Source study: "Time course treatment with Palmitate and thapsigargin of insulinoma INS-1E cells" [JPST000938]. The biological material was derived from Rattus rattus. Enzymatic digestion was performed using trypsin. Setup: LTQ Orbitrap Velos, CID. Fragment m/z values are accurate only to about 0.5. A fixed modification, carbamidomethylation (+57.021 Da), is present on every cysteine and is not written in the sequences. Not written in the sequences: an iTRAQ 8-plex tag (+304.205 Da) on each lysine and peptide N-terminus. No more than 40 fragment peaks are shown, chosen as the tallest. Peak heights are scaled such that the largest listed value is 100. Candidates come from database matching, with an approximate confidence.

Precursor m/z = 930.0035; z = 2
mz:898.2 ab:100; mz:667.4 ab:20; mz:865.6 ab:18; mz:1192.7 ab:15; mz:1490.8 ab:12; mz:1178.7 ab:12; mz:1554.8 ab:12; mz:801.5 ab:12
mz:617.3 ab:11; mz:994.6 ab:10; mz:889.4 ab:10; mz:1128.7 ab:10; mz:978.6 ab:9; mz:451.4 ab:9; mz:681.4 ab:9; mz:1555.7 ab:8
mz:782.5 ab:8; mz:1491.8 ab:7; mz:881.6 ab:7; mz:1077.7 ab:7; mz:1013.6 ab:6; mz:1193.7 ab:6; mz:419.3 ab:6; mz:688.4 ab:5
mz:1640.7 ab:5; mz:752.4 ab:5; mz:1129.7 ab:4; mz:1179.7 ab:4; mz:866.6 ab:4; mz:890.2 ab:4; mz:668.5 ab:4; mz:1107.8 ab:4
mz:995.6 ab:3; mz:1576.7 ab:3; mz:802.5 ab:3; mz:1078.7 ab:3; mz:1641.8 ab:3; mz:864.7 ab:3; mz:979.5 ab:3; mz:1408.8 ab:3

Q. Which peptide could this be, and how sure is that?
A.
* NM[Oxidation]DAIIVDSEK | firm, 99%

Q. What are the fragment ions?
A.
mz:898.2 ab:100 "?"; mz:667.4 ab:20 "y3"; mz:865.6 ab:18 "b5"; mz:1192.7 ab:15 "b8"; mz:1490.8 ab:12 "?"; mz:1178.7 ab:12 "y8"; mz:1554.8 ab:12 "?"; mz:801.5 ab:12 "?"
mz:617.3 ab:11 "?"; mz:994.6 ab:10 "y6"; mz:889.4 ab:10 "?"; mz:1128.7 ab:10 "?"; mz:978.6 ab:9 "b6"; mz:451.4 ab:9 "y1"; mz:681.4 ab:9 "b3"; mz:1555.7 ab:8 "?"
mz:782.5 ab:8 "y4"; mz:1491.8 ab:7 "?"; mz:881.6 ab:7 "y5"; mz:1077.7 ab:7 "b7"; mz:1013.6 ab:6 "?"; mz:1193.7 ab:6 "b8 isotope"; mz:419.3 ab:6 "b1"; mz:688.4 ab:5 "?"
mz:1640.7 ab:5 "?"; mz:752.4 ab:5 "b4"; mz:1129.7 ab:4 "?"; mz:1179.7 ab:4 "y8 isotope"; mz:866.6 ab:4 "b5 isotope"; mz:890.2 ab:4 "?"; mz:668.5 ab:4 "y3 isotope"; mz:1107.8 ab:4 "y7"
mz:995.6 ab:3 "y6 isotope"; mz:1576.7 ab:3 "?"; mz:802.5 ab:3 "?"; mz:1078.7 ab:3 "b7 isotope"; mz:1641.8 ab:3 "?"; mz:864.7 ab:3 "?"; mz:979.5 ab:3 "b6 isotope"; mz:1408.8 ab:3 "b10"

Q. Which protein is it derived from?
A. Structural maintenance of chromosomes protein 1A (Smc1a, Q9Z1M9, Rattus norvegicus), residues 541 to 551 (not unique: other genes encoding it, 1).

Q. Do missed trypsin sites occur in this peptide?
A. No, none.

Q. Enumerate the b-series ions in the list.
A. b1, b3, b4, b5, b6, b7, b8 and b10.